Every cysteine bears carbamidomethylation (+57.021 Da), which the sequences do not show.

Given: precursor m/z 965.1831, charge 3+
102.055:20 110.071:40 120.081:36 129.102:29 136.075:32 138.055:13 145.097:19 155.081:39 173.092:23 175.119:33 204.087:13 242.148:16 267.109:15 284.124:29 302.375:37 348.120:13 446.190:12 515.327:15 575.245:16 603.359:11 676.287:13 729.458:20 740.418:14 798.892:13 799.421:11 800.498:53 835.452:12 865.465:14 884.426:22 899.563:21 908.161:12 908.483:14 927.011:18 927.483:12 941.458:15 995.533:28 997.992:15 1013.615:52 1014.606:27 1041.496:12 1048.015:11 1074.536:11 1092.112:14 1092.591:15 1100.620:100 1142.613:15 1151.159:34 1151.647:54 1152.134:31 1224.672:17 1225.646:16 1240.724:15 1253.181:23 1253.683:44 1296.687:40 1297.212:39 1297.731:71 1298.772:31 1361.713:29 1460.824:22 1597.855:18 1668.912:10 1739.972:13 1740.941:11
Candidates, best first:
  ATESGFTPLHIAAHYGNINVATLLLNR (99%)
Modified residues: none | Elemental formula: C130H205N37O38 | Calculated mass: 2892.5246 Da | Precursor mass error: +1.0 ppm | Explained intensity: 76% | Backbone bonds with an ion: 20 of 26 | Precursor neutral mass: 2892.527 Da | Residues whose order the peaks leave open: A1-T2, E3-S4, P8-L9, T22-L23, L24-N26
Marked peaks: 175.119 y1+; 515.327 y4+; 729.458 y6+; 800.498 y7+; 899.563 y8+; 1013.615 y9+; 1240.724 y11+; 1297.731 y12+; 1460.824 y13+; 1597.855 y14+; 799.421 y14++; 1668.912 y15+; 1739.972 y16+; 927.011 y17++; 995.533 y18++; 1100.620 y20++; 1151.159 y21++; 1224.672 y22++; 1253.181 y23++; 173.092 b2+; 446.190 b5+; 1041.496 b10+; 1225.646 b12+; 1296.687 b13+; 798.892 b15++; 884.426 b17++; 997.992 b19++; 1092.112 y20-NH3++; 1142.613 y21-NH3++; 155.081 b2-H2O+; 284.124 b3-H2O+; 575.245 b6-H2O+; 676.287 b7-H2O+; 1074.536 b21-NH3++; 145.097 a2+; 603.359 PLHIAA internal; 102.055 imm E; 110.071 imm H; 120.081 imm F; 136.075 imm Y; 1014.606 y9+ M+1; 1151.647 y21++ M+1; 1152.134 y21++ M+2; 1253.683 y23++ M+1

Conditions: Species in the dataset: Mus musculus and Rattus norvegicus. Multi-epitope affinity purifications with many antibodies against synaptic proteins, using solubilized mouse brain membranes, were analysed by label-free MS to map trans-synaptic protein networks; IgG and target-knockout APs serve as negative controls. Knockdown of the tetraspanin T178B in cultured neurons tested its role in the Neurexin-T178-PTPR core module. Sample details: material: brain membrane fraction; treatment: none (input membranes); method: Q Exactive HF-X, HCD top25. The digest was prepared with trypsin. Method used for fragmentation: HCD.